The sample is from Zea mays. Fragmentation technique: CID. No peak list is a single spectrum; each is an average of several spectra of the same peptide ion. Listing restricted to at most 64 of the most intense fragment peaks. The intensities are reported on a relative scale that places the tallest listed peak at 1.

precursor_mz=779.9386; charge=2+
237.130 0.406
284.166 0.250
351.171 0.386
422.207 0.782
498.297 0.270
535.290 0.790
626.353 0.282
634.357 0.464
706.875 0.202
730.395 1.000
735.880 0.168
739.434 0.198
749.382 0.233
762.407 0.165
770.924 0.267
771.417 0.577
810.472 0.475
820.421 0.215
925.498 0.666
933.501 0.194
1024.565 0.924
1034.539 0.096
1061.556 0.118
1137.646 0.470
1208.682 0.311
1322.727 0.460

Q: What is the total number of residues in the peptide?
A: A total of 14 residues.

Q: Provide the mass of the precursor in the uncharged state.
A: The m/z less the proton mass (1.00728), all multiplied by 2, is 1557.863 Da.

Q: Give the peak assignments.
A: 284.166 y2 +HK, 498.297 y4 +TL, 626.353 y5 +Q, 739.434 y6 +L, 810.472 y7 +A, 925.498 y8 +D, 1024.565 y9 +V, 1137.646 y10 +I, 1208.682 y11 +A, 1322.727 y12 +N, 730.395 y13++ +H, 237.130 b2 +VH, 351.171 b3 +N, 422.207 b4 +A, 535.290 b5 +I, 634.357 b6 +V, 749.382 b7 +D, 820.421 b8 +A, 933.501 b9 +L, 1061.556 b10 +Q, 706.875 b13++ +TLH, 770.924 p-H2O++, 771.417 p-NH3++

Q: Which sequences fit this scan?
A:
1. VHNAIVDALQTLHK 99%

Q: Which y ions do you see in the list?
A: y2, y4, y5, y6, y7, y8, y9, y10, y11, y12 and y13.

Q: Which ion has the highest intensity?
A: At m/z 730.395 the ion is y13++, which denotes the last 13 residues (HNAIVDALQTLHK), charge 2+.

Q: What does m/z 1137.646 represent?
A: m/z 1137.646 corresponds to y10, i.e. the last 10 residues (IVDALQTLHK), charge 1+.

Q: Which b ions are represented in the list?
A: b2, b3, b4, b5, b6, b7, b8, b9, b10 and b13.